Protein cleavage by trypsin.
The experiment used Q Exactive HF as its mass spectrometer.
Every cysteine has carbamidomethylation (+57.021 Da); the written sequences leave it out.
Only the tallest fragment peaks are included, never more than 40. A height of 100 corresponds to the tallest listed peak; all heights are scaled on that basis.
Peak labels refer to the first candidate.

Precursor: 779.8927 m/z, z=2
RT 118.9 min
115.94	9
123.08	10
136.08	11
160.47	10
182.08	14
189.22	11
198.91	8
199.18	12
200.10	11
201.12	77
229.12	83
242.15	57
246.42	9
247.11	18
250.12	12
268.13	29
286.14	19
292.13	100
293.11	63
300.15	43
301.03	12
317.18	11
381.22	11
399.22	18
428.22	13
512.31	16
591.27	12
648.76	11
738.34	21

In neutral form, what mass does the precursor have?
1557.771 Da, i.e. (m/z − 1.00728) × 2.

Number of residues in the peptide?
13 amino acid residues.

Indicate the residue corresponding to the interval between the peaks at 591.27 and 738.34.
Spacing 147.07 -> phenylalanine (F), residue mass 147.07.

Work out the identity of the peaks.
immonium Y at 136.08, y1 at 182.08, internal AQ at 200.10, a2 at 201.12, b2 at 229.12, internal LQ at 242.15, internal PST-H2O at 268.13, internal PST at 286.14, y2-H2O at 292.13, y2-NH3 at 293.11, b3 at 300.15, internal PSTI at 399.22, internal PSTIL at 512.31, b5 at 591.27, b6 at 738.34

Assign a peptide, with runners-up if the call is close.
DLAQYFPSTILQY
Posterior probability: 0.99